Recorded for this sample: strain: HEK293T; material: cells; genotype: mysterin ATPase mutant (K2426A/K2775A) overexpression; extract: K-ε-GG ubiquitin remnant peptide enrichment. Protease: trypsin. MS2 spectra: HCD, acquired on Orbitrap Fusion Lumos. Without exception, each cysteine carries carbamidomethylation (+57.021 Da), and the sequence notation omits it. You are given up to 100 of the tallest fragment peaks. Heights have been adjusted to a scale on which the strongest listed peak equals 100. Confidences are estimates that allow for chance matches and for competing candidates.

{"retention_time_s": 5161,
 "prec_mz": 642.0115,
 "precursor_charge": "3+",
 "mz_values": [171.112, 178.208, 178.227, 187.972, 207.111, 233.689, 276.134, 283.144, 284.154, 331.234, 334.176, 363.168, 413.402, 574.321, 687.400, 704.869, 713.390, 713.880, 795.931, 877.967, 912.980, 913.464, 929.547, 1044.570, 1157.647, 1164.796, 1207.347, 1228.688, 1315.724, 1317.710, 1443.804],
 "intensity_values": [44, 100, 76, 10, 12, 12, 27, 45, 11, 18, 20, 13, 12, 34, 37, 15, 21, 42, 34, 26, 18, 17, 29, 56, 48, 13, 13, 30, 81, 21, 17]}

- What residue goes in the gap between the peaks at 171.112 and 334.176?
  The spacing of 163.064 matches tyrosine (Y), whose residue mass is 163.063.

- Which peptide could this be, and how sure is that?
  VAYFQSALDK[GG]LNEAIK [very strong]

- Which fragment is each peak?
  * 331.234 = y3
* 574.321 = y5
* 687.400 = y6
* 929.547 = y7
* 1044.570 = y8
* 1157.647 = y9
* 1228.688 = y10
* 1315.724 = y11
* 1443.804 = y12
* 795.931 = y13^2+
* 912.980 = y15^2+
* 171.112 = b2
* 334.176 = b3
* 713.390 = y12-H2O^2+
* 713.880 = y12-NH3^2+
* 276.134 = FQ internal
* 363.168 = FQS internal

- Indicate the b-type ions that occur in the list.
  b2 and b3.

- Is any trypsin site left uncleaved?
  No, none.

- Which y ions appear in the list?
  y3, y5, y6, y7, y8, y9, y10, y11, y12, y13 and y15.